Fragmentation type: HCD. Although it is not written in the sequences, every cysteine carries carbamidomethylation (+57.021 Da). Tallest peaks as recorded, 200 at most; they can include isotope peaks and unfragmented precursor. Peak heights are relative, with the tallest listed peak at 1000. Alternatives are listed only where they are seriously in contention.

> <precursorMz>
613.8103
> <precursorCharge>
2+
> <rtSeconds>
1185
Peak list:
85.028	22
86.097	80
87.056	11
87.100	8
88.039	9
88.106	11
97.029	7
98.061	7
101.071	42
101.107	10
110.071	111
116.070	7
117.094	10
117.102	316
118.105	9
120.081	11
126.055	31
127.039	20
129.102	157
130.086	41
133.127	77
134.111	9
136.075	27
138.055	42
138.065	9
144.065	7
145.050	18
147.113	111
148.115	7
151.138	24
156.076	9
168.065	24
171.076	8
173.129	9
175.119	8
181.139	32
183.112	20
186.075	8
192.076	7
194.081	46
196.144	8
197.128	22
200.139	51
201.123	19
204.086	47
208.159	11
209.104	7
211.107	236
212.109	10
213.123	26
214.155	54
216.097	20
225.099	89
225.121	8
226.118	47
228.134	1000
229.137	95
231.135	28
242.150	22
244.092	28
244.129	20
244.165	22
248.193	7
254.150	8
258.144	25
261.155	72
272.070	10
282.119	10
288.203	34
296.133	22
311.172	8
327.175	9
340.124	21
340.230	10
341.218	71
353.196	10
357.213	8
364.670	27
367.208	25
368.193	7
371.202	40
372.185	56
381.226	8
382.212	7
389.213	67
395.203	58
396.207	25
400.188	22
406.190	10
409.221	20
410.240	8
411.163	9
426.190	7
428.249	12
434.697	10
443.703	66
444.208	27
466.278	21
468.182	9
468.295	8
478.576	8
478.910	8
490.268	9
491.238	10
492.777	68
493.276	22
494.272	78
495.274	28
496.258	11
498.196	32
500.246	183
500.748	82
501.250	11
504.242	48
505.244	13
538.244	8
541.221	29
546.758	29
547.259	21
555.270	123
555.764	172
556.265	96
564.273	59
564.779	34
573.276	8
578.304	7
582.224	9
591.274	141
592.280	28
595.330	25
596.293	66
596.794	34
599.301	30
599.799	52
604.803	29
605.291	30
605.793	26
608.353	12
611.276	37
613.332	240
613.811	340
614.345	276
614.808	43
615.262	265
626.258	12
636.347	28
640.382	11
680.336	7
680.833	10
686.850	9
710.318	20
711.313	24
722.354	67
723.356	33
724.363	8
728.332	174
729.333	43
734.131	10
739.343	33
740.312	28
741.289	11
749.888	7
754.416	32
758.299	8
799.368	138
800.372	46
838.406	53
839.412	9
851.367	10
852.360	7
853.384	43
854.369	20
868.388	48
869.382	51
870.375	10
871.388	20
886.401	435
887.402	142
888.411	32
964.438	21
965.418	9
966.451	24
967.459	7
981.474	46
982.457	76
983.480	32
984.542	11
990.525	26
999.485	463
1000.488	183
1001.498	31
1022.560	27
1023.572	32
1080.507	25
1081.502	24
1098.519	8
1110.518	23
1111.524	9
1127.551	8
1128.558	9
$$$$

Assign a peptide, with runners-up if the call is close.
VQISAHSDQNK 0.99

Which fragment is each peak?
228.13 b2; 999.49 y9; 886.40 y8; 613.81 prec^2+; 211.11 b2-17; 500.25 y9^2+; 1000.49 y9 M+1; 728.33 y6; 555.76 y10-17^2+; 129.10 y1-18; 887.40 y8 M+1; 591.27 y5; 799.37 y7; 555.27 y10-18^2+; 110.07 H immonium; 147.11 y1; 556.27 y10-17^2+ M+1; 229.14 b2 M+1; 225.10 internal HS; 500.75 y9^2+ M+1; 86.10 L/I immonium; 982.46 y9-17; 261.16 y2; 341.22 b3; 389.21 y3; 443.70 y8^2+; 564.27 y10^2+; 372.19 y3-17; 214.16 internal QI-28; 838.41 b8; 200.14 a2; 869.38 y8-17; 868.39 y8-18; 504.24 y4; 981.47 y9-18; 800.37 y7 M+1; 729.33 y6 M+1; 101.07 Q immonium; 130.09 y1-17; 371.20 y3-18; 564.78 y10^2+ M+1; 888.41 y8 M+2; 1001.50 y9 M+2; 605.29 prec-17^2+; 604.80 prec-18^2+; 636.35 b6; 592.28 y5 M+1; 244.09 internal DQ; 364.67 y6^2+; 444.21 y8^2+ M+1; 605.79 prec-17^2+ M+1; 1080.51 b10; 1081.50 b10 M+1; 1110.52 y10-17; 400.19 y7^2+; 296.13 internal SAH; 242.15 internal QI; 340.12 internal HSD; 244.13 y2-17; 409.22 internal ISAH; 216.10 internal DQ-28; 710.32 y6-18; 183.11 internal IS-18; 201.12 internal IS; 505.24 y4 M+1; 608.35 a6; 428.25 b4; 87.06 N immonium; 501.25 y9^2+ M+2; 434.70 y8-18^2+; 212.11 b2-17 M+1; 101.11 K immonium; 491.24 y9-18^2+; 468.18 internal HSDQ; 839.41 b8 M+1; 1128.56 y10 M+1; 1111.52 y10-17 M+1; 88.04 D immonium; 173.13 internal IS-28; 411.16 internal AHSD; 87.10 L/I immonium M+1; 1127.55 y10; 410.24 b4-18; 148.12 y1 M+1; 209.10 internal AH

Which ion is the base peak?
m/z 228.134: b2, the first 2 residues (VQ), charge 1+.